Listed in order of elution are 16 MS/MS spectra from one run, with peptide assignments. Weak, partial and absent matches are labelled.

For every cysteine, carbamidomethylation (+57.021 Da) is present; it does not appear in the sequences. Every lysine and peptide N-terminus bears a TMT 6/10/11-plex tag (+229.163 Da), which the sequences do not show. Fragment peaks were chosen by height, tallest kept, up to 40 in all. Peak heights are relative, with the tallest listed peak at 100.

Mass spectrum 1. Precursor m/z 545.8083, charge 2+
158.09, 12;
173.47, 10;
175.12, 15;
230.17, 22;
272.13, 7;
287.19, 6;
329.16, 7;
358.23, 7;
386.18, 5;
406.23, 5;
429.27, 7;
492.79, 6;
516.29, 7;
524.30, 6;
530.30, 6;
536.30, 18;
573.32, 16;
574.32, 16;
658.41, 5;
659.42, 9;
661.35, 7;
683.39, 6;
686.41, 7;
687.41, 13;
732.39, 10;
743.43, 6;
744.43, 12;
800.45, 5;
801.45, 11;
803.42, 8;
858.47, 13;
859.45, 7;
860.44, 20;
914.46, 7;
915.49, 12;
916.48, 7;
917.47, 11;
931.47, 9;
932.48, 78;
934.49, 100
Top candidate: GAASGLGGGGR with an M+2 precursor (prob. 0.99)
Molecular formula: C41[13C]4H78N15[15N]O15 | Intensity explained: 35%
Peak identities:
  230.17 tag ion
  574.32 b5 iso1
  573.32 b5
  175.12 y1
  687.41 b6 iso1
  744.43 b7 iso1
  158.09 y1-NH3
  801.45 b8 iso1
  659.42 a6 iso1
  686.41 b6
  272.13 y3-NH3
  358.23 b2
  429.27 b3
  329.16 y4-NH3
  743.43 b7
  287.19 b1
  800.45 b8
  386.18 y5-NH3
  658.41 a6

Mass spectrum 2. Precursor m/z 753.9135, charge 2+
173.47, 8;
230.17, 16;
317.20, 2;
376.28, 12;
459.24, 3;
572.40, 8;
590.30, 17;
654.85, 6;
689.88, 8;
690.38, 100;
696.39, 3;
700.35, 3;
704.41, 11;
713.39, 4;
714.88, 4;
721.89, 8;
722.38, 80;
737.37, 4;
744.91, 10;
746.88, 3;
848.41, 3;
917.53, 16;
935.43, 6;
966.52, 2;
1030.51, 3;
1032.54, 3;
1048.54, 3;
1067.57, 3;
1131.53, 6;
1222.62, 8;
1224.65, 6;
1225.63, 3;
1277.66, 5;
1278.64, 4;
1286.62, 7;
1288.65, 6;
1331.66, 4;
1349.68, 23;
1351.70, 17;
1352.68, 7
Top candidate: SGTDGSGGSPVK (prob. 0.99)
Molecular formula: C57[13C]8H109N15[15N]2O23 | Intensity explained: 22% | Peptide ends: one end was not made by the enzyme
Peak identities:
  590.30 b4
  917.53 y8
  230.17 tag ion
  376.28 y1
  744.91 precursor-H2O++
  572.40 y3
  935.43 b9
  1131.53 b11
  1032.54 y9
  848.41 b8
  317.20 b1

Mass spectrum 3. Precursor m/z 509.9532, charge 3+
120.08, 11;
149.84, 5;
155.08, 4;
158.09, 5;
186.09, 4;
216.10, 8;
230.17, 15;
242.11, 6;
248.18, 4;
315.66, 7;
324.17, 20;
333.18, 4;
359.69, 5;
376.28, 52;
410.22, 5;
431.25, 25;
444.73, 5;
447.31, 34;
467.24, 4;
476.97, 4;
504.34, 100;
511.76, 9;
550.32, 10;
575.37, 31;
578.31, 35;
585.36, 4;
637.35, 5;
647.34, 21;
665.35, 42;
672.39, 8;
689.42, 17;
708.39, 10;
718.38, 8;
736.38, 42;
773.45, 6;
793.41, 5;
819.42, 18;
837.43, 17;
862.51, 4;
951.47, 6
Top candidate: SNFSATNAGAK with an M+2 precursor (prob. 0.99)
Molecular formula: C60[13C]8H110N16[15N]2O21 | Intensity explained: 84%
Peak identities:
  504.34 y3
  376.28 y1
  736.38 b5
  665.35 b4
  578.31 b3
  447.31 y2
  575.37 y4
  431.25 b2
  647.34 b4-H2O
  819.42 b6-H2O
  837.43 b6
  689.42 y5
  230.17 tag ion
  120.08 immonium F
  550.32 a3
  708.39 a5
  672.39 y5-NH3
  216.10 int(TN)
  718.38 b5-H2O
  951.47 b7
  637.35 a4
  158.09 int(NA-CO)
  186.09 int(NA)

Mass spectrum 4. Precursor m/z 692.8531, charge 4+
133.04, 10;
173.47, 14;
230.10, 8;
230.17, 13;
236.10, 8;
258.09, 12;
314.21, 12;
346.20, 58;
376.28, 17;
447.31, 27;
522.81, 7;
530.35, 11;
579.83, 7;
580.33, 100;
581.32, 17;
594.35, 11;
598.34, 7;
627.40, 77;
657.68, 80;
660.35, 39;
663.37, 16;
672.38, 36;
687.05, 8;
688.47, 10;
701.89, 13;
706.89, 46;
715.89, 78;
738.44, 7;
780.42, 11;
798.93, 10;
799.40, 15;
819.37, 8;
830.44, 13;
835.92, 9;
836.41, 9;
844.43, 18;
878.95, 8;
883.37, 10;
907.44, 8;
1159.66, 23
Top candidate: TKPCVDPSSPCCTQPM(ox)AK with an M+1 precursor (prob. 0.98)
Molecular formula: C107[13C]12H198N27[15N]3O36S4 | Intensity explained: 67%
Peak identities:
  580.33 b6++
  715.89 b9++
  627.40 y4-CH4SO
  346.20 y4++
  706.89 b9-H2O++
  672.38 b8++
  447.31 y2
  1159.66 b6
  844.43 b11++
  376.28 y1
  663.37 b8-H2O++
  230.17 tag ion
  258.09 int(PC)
  314.21 y4-CH4SO++
  594.35 y3
  530.35 y3-CH4SO
  688.47 b2
  133.04 immonium C(cam)
  835.92 b11-NH3++
  230.10 int(PC-CO)
  522.81 b5++

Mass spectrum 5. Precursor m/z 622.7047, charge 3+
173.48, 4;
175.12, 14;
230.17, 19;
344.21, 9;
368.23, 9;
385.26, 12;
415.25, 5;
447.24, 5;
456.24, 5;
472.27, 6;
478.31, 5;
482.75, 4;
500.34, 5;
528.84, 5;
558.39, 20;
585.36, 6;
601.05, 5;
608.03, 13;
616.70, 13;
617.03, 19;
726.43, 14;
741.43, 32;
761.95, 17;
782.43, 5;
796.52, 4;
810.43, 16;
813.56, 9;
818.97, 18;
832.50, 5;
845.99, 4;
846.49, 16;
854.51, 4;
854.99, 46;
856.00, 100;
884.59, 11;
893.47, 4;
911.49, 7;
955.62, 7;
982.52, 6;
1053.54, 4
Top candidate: NAGLN(-nh3)GATAAAKPLR (prob. 0.70); alternatively anything else (prob. 0.30)
Peak identities:
  741.43 b12++
  617.03 precursor-NH3+++
  230.17 tag ion
  761.95 y14++
  846.49 b14++
  810.43 b7
  175.12 y1
  726.43 y13++
  616.70 precursor-H2O+++
  385.26 y3
  884.59 y6
  813.56 y5
  368.23 y3-NH3
  344.21 b1
  911.49 b8
  955.62 y7
  472.27 b3
  982.52 b9
  585.36 b4
  415.25 b2
  478.31 y7++
  528.84 y8++
  500.34 int(AAK)
  796.52 y5-NH3
  893.47 b8-H2O
  1053.54 b10

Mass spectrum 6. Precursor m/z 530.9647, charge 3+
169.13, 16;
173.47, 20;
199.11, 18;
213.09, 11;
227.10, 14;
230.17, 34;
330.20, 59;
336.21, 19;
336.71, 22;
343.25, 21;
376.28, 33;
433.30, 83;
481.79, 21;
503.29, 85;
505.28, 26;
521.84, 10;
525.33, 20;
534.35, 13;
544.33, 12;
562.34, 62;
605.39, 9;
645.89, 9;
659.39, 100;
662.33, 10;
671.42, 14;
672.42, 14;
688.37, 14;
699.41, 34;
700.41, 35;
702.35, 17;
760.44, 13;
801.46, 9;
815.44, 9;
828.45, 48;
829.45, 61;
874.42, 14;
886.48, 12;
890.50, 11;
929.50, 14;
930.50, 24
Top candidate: ICPVETPEGK with an M+3 precursor (prob. 0.90)
Molecular formula: C64[13C]8H120N14[15N]2O21S | Intensity explained: 73%
Peak identities:
  659.39 y4
  503.29 b2
  433.30 y2
  562.34 y3
  829.45 b5 iso1
  330.20 y4++
  828.45 b5
  700.41 b4 iso1
  230.17 tag ion
  699.41 b4
  376.28 y1
  930.50 b6 iso1
  343.25 b1
  199.11 int(TP)
  672.42 a4 iso1
  227.10 int(PE)
  929.50 b6
  671.42 a4
  760.44 y5
  544.33 y3-H2O

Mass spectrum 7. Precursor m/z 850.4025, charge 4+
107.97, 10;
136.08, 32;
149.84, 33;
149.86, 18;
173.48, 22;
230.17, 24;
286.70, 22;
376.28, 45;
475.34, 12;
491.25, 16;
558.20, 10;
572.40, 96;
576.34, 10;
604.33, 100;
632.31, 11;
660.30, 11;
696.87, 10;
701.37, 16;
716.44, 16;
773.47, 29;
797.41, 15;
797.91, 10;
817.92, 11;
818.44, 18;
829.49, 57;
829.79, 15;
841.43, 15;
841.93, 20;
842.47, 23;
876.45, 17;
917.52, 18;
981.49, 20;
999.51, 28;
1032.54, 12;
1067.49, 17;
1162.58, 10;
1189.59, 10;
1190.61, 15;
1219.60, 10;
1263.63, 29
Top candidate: CTLPPGGSYTPGACGDGGGQSGTDGSGGSPVK with an M+2 precursor (prob. 0.90)
Molecular formula: C134[13C]8H224N38[15N]2O52S2 | Intensity explained: 63%
Peak identities:
  604.33 b3
  572.40 y3
  376.28 y1
  136.08 immonium Y
  773.47 y6
  1263.63 b10
  999.51 b8
  230.17 tag ion
  286.70 y3++
  981.49 b8-H2O
  917.52 y8
  1067.49 y22++
  701.37 b4
  716.44 y5
  491.25 b2
  1190.61 y11
  475.34 y2
  1032.54 y9
  576.34 a3
  558.20 int(PGACGD)
  1162.58 b9

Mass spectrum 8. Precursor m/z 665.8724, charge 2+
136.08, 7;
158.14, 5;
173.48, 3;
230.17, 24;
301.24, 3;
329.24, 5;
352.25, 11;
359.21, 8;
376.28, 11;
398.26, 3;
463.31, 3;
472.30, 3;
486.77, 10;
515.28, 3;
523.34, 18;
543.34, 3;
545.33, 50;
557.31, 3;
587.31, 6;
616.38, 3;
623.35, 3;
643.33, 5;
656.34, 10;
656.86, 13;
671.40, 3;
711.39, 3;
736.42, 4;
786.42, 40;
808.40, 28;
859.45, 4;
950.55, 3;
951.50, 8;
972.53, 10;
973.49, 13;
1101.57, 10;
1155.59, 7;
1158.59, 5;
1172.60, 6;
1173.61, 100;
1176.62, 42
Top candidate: EIAQDFK with a sodium ion in place of a proton (+21.982 Da); the site is not settled (prob. 0.90)
Peak identities:
  808.40 b5
  230.17 tag ion
  523.34 y2
  656.86 precursor-H2O++
  376.28 y1
  972.53 y6
  486.77 y6++
  359.21 b1
  643.33 y3-NH3
  859.45 y5
  472.30 b2
  671.40 b4
  543.34 b3

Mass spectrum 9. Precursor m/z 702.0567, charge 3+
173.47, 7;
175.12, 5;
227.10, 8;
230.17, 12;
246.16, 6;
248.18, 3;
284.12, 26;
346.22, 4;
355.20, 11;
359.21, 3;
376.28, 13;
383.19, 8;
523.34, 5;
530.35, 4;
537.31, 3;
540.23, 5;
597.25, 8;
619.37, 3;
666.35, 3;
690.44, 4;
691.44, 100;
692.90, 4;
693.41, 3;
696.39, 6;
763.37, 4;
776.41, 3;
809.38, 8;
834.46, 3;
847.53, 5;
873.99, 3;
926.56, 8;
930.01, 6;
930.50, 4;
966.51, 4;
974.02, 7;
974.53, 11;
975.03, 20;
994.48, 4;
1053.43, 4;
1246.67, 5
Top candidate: EFLSQCLAPKPEAR (prob. 0.75); alternatively anything else (prob. 0.25)
Peak identities:
  230.17 tag ion
  926.56 y6
  246.16 y2
  930.01 b12++
  175.12 y1
  994.48 b6
  834.46 b5
  619.37 b3
  359.21 b1

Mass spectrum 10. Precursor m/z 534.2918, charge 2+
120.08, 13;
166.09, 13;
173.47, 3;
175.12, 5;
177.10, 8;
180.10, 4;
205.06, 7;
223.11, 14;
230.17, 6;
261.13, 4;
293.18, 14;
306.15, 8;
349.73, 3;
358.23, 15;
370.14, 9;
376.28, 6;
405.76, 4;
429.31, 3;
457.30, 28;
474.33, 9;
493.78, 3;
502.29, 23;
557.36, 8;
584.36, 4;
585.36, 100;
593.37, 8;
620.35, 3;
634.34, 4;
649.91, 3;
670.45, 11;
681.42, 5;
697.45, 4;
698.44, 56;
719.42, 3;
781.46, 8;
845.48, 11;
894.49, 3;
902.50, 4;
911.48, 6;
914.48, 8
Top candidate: QVQIM(ox)GF (prob. 0.99)
Molecular formula: C45[13C]4H79N10[15N]O13S | Intensity explained: 75% | Peptide ends: one end was not made by the enzyme
Peak identities:
  585.36 b3
  698.44 b4
  457.30 b2
  502.29 precursor-CH4SO++
  358.23 b1
  223.11 y2
  166.09 y1
  120.08 immonium F
  845.48 b5
  670.45 a4
  370.14 y3
  557.36 a3
  306.15 y3-CH4SO
  205.06 int(M(ox)G)
  230.17 tag ion
  681.42 b4-NH3
  902.50 b6
  261.13 int(IM(ox))
  429.31 a2

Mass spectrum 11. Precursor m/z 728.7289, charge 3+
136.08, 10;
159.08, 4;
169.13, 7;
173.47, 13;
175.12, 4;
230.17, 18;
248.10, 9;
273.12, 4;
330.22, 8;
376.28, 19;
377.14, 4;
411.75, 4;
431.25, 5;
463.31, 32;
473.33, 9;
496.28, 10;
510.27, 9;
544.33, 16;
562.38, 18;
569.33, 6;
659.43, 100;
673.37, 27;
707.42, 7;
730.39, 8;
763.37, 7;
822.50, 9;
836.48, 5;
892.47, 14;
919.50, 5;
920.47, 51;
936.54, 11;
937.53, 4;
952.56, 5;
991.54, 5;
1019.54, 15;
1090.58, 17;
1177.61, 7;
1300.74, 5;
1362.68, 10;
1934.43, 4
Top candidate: NSIEGW(kyn)VASANYPVSK (prob. 0.90)
Molecular formula: C92[13C]8H156N22[15N]2O30 | Intensity explained: 79%
Peak identities:
  659.43 y4
  920.47 b6
  463.31 y2
  673.37 b4
  376.28 y1
  562.38 y3
  230.17 tag ion
  1090.58 b8
  544.33 b3
  1019.54 b7
  892.47 a6
  936.54 y6
  136.08 immonium Y
  1362.68 b11
  248.10 int(GW(kyn))
  822.50 y5
  330.22 y4++
  1177.61 b9
  991.54 a7
  431.25 b2
  377.14 int(EGW(kyn))
  411.75 y5++
  159.08 int(AS)
  273.12 int(SAN)

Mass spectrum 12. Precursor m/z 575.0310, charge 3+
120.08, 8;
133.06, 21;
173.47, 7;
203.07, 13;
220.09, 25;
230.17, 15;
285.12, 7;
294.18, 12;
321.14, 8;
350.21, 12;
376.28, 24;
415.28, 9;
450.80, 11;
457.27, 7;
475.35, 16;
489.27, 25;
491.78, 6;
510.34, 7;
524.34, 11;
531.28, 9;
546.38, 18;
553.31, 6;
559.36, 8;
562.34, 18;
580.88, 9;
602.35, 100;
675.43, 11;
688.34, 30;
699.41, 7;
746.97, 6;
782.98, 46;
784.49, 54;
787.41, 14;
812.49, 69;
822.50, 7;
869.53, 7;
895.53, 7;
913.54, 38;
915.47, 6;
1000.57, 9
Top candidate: IKEAFLGEK with an M+1 precursor (prob. 0.99)
Molecular formula: C72[13C]12H139N14[15N]3O20 | Intensity explained: 17%
Peak identities:
  376.28 y1
  562.34 y3
  230.17 tag ion
  524.34 b5++
  450.80 b4++
  675.43 y4
  415.28 b3++
  580.88 b6++
  120.08 immonium F
  822.50 y5

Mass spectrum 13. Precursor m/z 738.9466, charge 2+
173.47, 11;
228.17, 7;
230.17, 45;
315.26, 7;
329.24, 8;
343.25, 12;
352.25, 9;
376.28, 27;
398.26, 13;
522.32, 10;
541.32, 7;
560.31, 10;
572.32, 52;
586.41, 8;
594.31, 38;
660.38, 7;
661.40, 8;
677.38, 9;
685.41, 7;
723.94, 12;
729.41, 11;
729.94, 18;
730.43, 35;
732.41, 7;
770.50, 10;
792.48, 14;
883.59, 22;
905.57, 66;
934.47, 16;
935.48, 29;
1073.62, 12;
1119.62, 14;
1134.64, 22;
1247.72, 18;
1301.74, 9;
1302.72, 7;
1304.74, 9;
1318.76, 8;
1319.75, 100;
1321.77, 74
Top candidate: LNDLPSPIK, carrying a sodium ion in place of a proton (+21.982 Da) at an undetermined site (prob. 0.90)
Peak identities:
  230.17 tag ion
  594.31 b3
  730.43 precursor-NH3++
  376.28 y1
  1134.64 y8
  883.59 y6
  729.94 precursor-H2O++
  343.25 b1
  770.50 y5
  586.41 y3
  315.26 a1

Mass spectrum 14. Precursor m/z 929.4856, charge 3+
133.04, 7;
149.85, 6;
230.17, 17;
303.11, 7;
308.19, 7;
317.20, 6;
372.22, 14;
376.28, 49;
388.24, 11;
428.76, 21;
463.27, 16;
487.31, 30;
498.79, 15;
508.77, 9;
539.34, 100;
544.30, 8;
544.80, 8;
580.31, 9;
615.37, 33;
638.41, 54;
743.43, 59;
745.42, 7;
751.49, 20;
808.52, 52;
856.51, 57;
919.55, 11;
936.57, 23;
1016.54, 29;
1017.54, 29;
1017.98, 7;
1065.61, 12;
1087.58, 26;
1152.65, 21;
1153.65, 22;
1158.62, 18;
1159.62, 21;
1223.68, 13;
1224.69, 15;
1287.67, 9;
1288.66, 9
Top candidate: SAVQQLCAAEDSAASEQGLVYK with an M+3 precursor (prob. 0.99)
Molecular formula: C113[13C]8H197N29[15N]2O41S | Intensity explained: 83%
Peak identities:
  539.34 y2
  743.43 b5
  856.51 b6
  638.41 y3
  808.52 y5
  376.28 y1
  615.37 b4
  487.31 b3
  1016.54 b7
  1017.54 b7 iso1
  1087.58 b8
  936.57 y6
  1153.65 y8 iso1
  1159.62 b9 iso1
  1152.65 y8
  751.49 y4
  1158.62 b9
  230.17 tag ion
  1224.69 y9 iso1
  1223.68 y9
  1065.61 y7
  388.24 b2
  919.55 y6-NH3
  303.11 int(CAA)
  133.04 immonium C(cam)
  317.20 b1

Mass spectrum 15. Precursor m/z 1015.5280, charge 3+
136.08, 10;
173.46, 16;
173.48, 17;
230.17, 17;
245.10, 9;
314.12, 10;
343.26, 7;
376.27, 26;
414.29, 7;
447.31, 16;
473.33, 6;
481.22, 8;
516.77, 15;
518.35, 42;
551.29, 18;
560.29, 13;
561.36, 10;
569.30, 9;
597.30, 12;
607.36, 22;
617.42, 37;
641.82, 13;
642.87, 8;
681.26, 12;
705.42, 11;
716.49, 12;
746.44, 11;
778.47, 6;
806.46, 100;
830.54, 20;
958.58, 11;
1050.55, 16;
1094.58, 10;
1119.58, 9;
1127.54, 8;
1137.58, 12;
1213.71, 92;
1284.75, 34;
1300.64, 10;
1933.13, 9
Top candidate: IAFSGTPM(ox)SYADCIAPTGGANVVAAK with an M+1 precursor (prob. 0.90); alternatively IAFSGTP(ox)MSYADCIAPTGGANVVAAK with an M+1 precursor (prob. 0.10)
Same sequence; the site is what is uncertain.
Molecular formula: C128[13C]8H217N31[15N]2O41S2 | Intensity explained: 76%
Peak identities (best match):
  806.46 b6
  1213.71 y11
  518.35 y3
  617.42 y4
  1284.75 y12
  376.27 y1
  607.36 y11++
  830.54 y6
  230.17 tag ion
  447.31 y2
  1050.55 b8
  1137.58 b9
  716.49 y5
  681.26 int(PM(ox)SYAD)
  958.58 y8
  705.42 b5
  1300.64 b10
  561.36 b3
  136.08 immonium Y
  1119.58 y20++
  245.10 int(PM(ox))
  642.87 y12++
  414.29 b2
  343.26 b1
  778.47 a6

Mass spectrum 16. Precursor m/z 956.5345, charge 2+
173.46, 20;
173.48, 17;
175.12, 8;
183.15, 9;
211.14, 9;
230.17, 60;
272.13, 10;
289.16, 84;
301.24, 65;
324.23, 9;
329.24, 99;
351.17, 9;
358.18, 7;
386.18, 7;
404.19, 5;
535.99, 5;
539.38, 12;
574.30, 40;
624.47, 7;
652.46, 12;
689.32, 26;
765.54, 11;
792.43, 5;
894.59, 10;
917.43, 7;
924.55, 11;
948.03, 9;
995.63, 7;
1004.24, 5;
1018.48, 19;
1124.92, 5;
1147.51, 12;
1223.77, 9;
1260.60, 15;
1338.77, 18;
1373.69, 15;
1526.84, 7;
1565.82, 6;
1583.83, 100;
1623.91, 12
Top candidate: VPILLETIDDLGN(deam)NR (prob. 0.99)
Molecular formula: C81[13C]4H143N20[15N]O28 | Intensity explained: 87%
Peak identities:
  1583.83 y14
  329.24 b1
  289.16 y2
  301.24 a1
  230.17 tag ion
  574.30 y5
  689.32 y6
  1018.48 y9
  1338.77 b10
  1260.60 y11
  1373.69 y12
  539.38 b3
  652.46 b4
  1623.91 b13
  1147.51 y10
  765.54 b5
  272.13 y2-NH3
  894.59 b6
  948.03 precursor-NH3++
  211.14 int(PI)
  183.15 int(PI-CO)
  324.23 int(PIL)
  175.12 y1
  995.63 b7
  386.18 y3-H2O
  917.43 y8
  1565.82 y14-H2O
  404.19 y3
  792.43 y14++

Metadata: Taxonomy: Chlamydomonas reinhardtii. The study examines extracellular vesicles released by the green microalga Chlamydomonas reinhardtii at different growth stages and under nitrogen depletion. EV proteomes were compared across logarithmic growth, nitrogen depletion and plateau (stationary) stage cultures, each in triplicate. Recorded for this sample: material: extracellular vesicles from culture medium. Digestion: trypsin. Instrument and fragmentation method: Orbitrap Fusion, HCD.